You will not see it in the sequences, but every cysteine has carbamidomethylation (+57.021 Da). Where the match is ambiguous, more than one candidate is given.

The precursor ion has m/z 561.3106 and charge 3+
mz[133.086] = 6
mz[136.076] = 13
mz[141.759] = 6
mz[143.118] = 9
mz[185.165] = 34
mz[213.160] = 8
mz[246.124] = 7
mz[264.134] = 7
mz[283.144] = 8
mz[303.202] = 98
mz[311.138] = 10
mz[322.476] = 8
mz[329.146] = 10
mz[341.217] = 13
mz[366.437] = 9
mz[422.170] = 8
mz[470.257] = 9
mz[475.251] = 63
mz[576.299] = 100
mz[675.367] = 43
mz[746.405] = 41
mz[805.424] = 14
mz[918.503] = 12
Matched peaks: 136.076 [imm(Y)], 185.165 [a2], 213.160 [b2], 283.144 [int. YF-CO], 303.202 [y2], 311.138 [int. YF], 329.146 [int. GDK[Formyl]], 341.217 [b3], 475.251 [y4], 576.299 [y5], 675.367 [y6], 746.405 [y7], 805.424 [b7-H2O], 918.503 [b8-H2O]
Peptide: VIQYFATIAVTGDK[Formyl]K (0.85) or something unlisted (0.15)
Modified residues: formylation on K14 | Elemental formula: C78H124N18O23 | Error: +0.8 ppm | Share of listed intensity explained: 87% | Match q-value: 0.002 | Precursor neutral mass: 1680.910 Da

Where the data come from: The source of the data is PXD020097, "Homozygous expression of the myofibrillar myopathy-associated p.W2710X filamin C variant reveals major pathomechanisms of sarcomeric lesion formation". Sample origin: Mus musculus. The digesting enzyme was trypsin. Data were collected on Q Exactive.